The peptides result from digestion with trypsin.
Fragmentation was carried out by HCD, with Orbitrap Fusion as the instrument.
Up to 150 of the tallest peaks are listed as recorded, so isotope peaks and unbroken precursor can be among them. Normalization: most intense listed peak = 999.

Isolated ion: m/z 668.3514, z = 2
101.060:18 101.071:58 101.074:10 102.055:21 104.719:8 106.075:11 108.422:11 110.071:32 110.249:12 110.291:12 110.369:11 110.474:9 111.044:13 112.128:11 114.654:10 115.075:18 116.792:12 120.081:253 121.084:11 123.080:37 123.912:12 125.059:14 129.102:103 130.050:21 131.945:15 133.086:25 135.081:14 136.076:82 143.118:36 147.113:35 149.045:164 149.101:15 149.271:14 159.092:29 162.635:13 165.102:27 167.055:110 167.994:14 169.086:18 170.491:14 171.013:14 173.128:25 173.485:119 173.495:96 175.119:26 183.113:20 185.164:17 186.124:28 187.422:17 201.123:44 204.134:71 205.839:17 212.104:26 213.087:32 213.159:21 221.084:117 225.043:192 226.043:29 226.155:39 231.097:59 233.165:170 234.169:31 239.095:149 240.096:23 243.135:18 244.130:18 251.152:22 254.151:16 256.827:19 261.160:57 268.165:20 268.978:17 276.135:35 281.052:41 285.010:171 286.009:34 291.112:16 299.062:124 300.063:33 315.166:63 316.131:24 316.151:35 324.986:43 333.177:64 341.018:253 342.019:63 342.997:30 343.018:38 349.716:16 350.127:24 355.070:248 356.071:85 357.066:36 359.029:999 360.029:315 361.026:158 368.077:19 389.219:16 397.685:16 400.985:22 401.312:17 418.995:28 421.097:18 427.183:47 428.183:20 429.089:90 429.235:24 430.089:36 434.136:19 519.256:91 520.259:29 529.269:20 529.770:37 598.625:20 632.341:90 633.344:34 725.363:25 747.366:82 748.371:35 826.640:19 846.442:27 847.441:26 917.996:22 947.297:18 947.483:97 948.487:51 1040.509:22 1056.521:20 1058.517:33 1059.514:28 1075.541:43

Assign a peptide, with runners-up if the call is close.
IFQTVDLWEGK [99%]

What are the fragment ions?
- imm(Q), 101.071
- imm(E), 102.055
- imm(F), 120.081
- imm(F) 13C, 121.084
- y1-H2O, 129.102
- y1, 147.113
- imm(W), 159.092
- y2-H2O, 186.124
- y2, 204.134
- a2, 233.165
- a2 13C, 234.169
- b2, 261.160
- y3-H2O, 315.166
- y3-NH3, 316.151
- y3, 333.177
- b3, 389.219
- internal-TVDL, 429.235
- y4, 519.256
- y4 13C, 520.259
- y9-H2O++, 529.269
- y5, 632.341
- y5 13C, 633.344
- y6, 747.366
- y6 13C, 748.371
- y7, 846.442
- y7 13C, 847.441
- y8, 947.483
- y8 13C, 948.487
- y9-NH3, 1058.517
- y9-NH3 13C, 1059.514
- y9, 1075.541

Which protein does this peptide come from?
Transgelin-2 (TAGLN2, P37802), residues 110 to 120; it is shared, with other genes numbering 1.

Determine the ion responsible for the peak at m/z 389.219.
m/z 389.219 is identified as b3, representing the first 3 residues (IFQ), charge 1+.